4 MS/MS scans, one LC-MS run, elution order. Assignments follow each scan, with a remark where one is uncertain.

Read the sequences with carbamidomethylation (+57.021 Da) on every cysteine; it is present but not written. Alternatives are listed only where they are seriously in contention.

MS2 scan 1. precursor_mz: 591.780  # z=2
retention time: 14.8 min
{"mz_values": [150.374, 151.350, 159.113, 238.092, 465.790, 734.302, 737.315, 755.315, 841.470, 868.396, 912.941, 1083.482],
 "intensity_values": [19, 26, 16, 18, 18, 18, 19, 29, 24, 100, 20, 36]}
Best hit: VSQLQRECY (0.90)
Cleavages seen: 3 of 8
Assignments:
755.315,y5+
868.396,y6+
1083.482,y8+
737.315,y5-H2O+
159.113,a2+

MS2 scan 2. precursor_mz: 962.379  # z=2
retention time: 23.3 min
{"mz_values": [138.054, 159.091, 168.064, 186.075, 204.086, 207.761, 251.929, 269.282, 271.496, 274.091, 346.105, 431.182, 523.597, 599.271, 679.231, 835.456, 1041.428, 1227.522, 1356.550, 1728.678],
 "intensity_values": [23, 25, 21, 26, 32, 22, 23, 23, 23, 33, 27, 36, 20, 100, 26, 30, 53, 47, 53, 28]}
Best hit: CRNPACGPQWEM[Oxidation]SEW (0.90)
Cleavages seen: 5 of 14
Protein: ADAMTS-like protein 2 (Adamtsl2, Q7TSK7)
Position in protein: 686-700
Organism: Mus musculus
Assignments:
431.182,b3+
599.271,b5+
1041.428,b9+
1227.522,b10+
1356.550,b11+
679.231,y5-H2O+
159.091,immonium W

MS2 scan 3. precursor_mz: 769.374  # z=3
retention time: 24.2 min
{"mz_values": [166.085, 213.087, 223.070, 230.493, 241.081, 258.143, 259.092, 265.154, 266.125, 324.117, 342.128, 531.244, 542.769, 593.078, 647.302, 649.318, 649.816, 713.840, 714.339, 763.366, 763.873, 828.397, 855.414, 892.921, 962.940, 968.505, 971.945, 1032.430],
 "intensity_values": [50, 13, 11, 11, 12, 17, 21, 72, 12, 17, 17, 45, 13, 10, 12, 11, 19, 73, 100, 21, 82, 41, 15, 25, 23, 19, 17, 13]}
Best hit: HQQHPQVIDVDEVEETGVVF with an M+1 precursor (0.90)
Cleavages seen: 9 of 19
Assignments:
166.085,y1+
265.154,y2+
266.125,b2+
531.244,b4+
855.414,b7+
968.505,b8+
649.318,b11++
713.840,b12++
763.366,b13++
962.940,b17-NH3++
241.081,internal-EE-H2O
258.143,internal-TGV
259.092,internal-EE
649.816,b11++ isotope
714.339,b12++ isotope
763.873,b13++ isotope

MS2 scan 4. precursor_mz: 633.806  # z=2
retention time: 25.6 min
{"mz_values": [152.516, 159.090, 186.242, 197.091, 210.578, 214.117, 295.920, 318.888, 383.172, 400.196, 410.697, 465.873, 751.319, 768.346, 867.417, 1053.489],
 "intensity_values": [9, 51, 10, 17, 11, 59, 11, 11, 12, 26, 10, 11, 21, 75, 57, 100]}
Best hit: VGGWNEGEKKY (0.50)
Assignments:
867.417,y7+
1053.489,y8+
214.117,b3+
400.196,b4+
159.090,immonium W

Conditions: The digest was prepared with chymotrypsin. The fragmentation method was HCD, and the measurements were made on Q Exactive.